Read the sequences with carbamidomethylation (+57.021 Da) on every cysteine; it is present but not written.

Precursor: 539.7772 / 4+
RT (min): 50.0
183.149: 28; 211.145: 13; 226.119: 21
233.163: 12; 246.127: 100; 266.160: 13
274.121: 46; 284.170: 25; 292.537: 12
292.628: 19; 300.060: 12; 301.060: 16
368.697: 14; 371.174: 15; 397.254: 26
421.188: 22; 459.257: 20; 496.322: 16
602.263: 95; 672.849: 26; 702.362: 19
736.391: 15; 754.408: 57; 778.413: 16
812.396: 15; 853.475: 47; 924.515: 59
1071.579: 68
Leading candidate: DKPTCPLCLFAVEEVLHK
Conf.: 99%
Mods: only the fixed ones
Elemental formula: C96H154N24O28S2
Theoretical neutral mass: 2155.0806 Da
Mass error: -0.4 ppm
Bonds covered: 9 of 17
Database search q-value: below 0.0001
Taxon: Nezara viridula
Assigned peaks: int. LC-28 = 246.127, b(5) = 602.263, y(9) = 1071.579, y(8) = 924.515, y(6) = 754.408, y(7) = 853.475, int. LC = 274.121, int. PL-28 = 183.149, y(3) = 397.254, y(11)^2 = 672.849, y(2) = 284.170, int. CLF = 421.188, b(2)-18 = 226.119, int. PLCLFA = 702.362, b(5)-18^2 = 292.628, y(4) = 496.322, y(6)-18 = 736.391, b(7) = 812.396, int. CPL = 371.174, y(6)-18^2 = 368.697, y(2)-18 = 266.160, int. PL = 211.145

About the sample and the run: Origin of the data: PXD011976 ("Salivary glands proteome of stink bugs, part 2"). The sample was obtained from Nezara viridula. The sample was digested using trypsin. Run on Q Exactive Plus.